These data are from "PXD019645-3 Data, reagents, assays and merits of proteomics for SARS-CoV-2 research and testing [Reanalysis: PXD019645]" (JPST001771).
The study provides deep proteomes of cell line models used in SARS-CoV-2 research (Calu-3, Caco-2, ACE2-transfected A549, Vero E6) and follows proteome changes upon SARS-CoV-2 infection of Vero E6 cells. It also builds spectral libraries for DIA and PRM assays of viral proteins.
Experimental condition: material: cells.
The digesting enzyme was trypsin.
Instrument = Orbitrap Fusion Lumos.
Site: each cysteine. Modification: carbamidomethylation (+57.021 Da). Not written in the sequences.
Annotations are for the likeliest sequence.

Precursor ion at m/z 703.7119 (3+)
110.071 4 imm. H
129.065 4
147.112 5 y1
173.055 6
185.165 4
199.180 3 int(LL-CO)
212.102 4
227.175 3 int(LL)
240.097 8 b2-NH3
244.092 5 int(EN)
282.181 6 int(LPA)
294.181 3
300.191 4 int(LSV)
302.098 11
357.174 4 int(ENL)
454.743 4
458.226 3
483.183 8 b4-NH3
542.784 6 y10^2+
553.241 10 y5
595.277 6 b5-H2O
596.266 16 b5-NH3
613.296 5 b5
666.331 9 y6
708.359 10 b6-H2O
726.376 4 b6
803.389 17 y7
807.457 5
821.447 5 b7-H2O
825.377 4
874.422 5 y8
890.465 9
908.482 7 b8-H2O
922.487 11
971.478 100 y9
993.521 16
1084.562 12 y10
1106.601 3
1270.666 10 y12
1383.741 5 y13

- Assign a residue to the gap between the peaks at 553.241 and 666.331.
  The difference is 113.090, which corresponds to leucine or isoleucine (L/I), residue mass 113.084.

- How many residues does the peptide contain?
  Residues: 19.

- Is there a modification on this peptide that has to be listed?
  None.

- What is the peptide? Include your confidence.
  QQENLLLSVLPAHISMGMK, very strong

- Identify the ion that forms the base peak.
  m/z 971.478, ion y9, the last 9 residues (PAHISMGMK), charge 1+.

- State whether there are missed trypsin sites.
  None present.

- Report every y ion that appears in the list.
  y1, y5, y6, y7, y8, y9, y10, y12 and y13.

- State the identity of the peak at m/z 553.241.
  m/z: 553.241 | Ion: y5 | Description: the last 5 residues (SMGMK), charge 1+